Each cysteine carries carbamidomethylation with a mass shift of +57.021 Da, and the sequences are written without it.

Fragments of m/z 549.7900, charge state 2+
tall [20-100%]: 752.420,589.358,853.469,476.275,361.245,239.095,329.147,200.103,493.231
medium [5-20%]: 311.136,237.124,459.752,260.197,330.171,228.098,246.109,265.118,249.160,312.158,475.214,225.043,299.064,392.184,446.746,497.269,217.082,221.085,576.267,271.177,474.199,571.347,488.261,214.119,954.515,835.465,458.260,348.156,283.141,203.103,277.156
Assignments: 203.103 [TT internal], 217.082 [DT internal], 228.098 [b3-H2O], 237.124 [TY-CO internal], 246.109 [b3], 249.160 [YI-CO internal], 260.197 [y2], 265.118 [TY internal], 277.156 [YI internal], 329.147 [b4-H2O], 361.245 [y3], 392.184 [YID internal], 458.260 [y4-H2O], 476.275 [y4], 493.231 [TYID internal], 497.269 [y9-H2O++], 571.347 [y5-H2O], 589.358 [y5], 752.420 [y6], 835.465 [y7-H2O], 853.469 [y7], 954.515 [y8]
Top candidate: SGTTYIDTLK
P(correct): 99%
Intensity explained: 71% | Bonds covered: 7 of 9 | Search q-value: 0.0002 | Species: Galleria mellonella | Neutral mass: 1097.565 Da

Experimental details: The sample material stems from Galleria mellonella. Protein cleavage by trypsin. Instrument | Q Exactive HF.